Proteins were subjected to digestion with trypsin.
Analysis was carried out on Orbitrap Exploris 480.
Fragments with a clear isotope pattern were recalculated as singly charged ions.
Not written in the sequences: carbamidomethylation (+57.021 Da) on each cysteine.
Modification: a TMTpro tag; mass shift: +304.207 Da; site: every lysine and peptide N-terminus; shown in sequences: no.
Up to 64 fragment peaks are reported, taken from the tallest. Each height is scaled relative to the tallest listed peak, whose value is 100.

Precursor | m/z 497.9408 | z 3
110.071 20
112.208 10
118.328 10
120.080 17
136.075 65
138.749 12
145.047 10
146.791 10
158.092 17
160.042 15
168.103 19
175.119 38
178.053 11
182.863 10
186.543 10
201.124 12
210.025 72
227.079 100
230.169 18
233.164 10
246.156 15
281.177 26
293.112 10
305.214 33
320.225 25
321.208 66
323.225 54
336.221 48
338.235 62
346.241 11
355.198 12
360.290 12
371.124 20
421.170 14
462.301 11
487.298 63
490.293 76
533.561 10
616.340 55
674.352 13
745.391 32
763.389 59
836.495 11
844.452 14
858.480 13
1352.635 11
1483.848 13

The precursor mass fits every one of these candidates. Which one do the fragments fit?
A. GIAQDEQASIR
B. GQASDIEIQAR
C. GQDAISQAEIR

B; GQASDIEIQAR. Match counts for b and y ions: 1 for A, 7 for B and 3 for C.

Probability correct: 0.99
Ion assignments: 490.29 is b2 | 487.30 is y4 | 763.39 is b5 | 616.34 is y5 | 175.12 is y1 | 305.21 is whole tag | 158.09 is y1-NH3 | 246.16 is y2 | 844.45 is y7 | 462.30 is a2